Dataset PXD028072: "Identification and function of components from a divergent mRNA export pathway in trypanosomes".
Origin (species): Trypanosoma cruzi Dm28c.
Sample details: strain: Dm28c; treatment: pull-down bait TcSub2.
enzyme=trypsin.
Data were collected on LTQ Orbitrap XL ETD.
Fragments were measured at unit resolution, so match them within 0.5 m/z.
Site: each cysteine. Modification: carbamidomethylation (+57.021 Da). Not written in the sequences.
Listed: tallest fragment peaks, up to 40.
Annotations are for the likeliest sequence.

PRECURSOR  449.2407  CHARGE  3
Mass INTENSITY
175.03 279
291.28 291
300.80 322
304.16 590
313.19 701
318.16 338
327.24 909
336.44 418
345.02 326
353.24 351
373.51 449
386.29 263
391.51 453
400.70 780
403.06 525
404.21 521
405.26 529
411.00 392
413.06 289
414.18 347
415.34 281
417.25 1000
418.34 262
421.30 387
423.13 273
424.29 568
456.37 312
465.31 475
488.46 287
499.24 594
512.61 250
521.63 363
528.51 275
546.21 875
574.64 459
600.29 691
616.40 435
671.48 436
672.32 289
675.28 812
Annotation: 417.25: y3; 546.21: y4; 675.28: y5; 400.70: b8²⁺; 600.29: b6; 499.24: b5; 304.16: y2; 424.29: y7²⁺; 465.31: b9²⁺; 373.51: y6²⁺; 336.44: b7²⁺; 300.80: b6²⁺; 175.03: y1; 386.29: b4; 418.34: y3+i
Matches:
#1 RAGTLTAEELER [0.99]
Chemical formula: C55H96N18O21
Theoretical neutral mass: 1344.6997 Da
Precursor error: +0.4 ppm
Share of listed intensity explained: 46%
Protein: Putative 40S ribosomal protein S18 (C3747_73g46, A0A2V2VNS9)
Species: Trypanosoma cruzi
Order not shown by the fragments: R1-T4